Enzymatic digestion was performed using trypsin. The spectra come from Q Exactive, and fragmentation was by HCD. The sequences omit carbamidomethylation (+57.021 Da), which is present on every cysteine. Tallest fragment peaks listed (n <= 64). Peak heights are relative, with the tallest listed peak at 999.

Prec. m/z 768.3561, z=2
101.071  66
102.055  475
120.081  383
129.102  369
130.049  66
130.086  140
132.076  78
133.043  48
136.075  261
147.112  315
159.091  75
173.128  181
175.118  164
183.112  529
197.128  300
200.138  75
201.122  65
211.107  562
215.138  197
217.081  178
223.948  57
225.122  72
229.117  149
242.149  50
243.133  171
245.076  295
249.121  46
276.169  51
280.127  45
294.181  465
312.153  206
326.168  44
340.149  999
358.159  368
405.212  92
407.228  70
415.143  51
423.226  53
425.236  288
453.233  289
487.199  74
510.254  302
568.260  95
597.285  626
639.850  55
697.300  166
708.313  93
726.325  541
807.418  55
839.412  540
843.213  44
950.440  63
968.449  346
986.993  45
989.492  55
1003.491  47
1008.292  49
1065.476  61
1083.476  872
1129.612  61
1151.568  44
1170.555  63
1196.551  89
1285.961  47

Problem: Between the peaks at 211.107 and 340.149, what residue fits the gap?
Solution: The spacing comes out at 129.042. That corresponds to glutamate (E), residue mass 129.043.

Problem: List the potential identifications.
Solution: {"(pyro)-QVEIDELESSEFK": "confident, 99%"}

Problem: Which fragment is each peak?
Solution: imm(Q) = 101.071; imm(E) = 102.055; imm(F) = 120.081; y1-18 = 129.102; y1-17 = 130.086; y1 = 147.112; a2 = 183.112; internal-VE-28 = 201.122; b2 = 211.107; internal-EI-28 = 215.138; internal-ES = 217.081; internal-EI-18 = 225.122; internal-VE = 229.117; internal-EI = 243.133; internal-DE = 245.076; y2-18 = 276.169; y2 = 294.181; a3 = 312.153; b3 = 340.149; internal-EID = 358.159; y3-18 = 405.212; y3 = 423.226; a4 = 425.236; b4 = 453.233; internal-EIDE = 487.199; y4 = 510.254; b5 = 568.260; y5 = 597.285; b6 = 697.300; y6-18 = 708.313; y6 = 726.325; y7 = 839.412; y8-18 = 950.440; y8 = 968.449; y9-18 = 1065.476; y9 = 1083.476

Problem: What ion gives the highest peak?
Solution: For m/z 340.149, the assignment is b3: the first 3 residues (QVE), charge 1+.

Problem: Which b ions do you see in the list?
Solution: b2, b3, b4, b5 and b6.

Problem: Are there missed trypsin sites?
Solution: Missed sites: 0.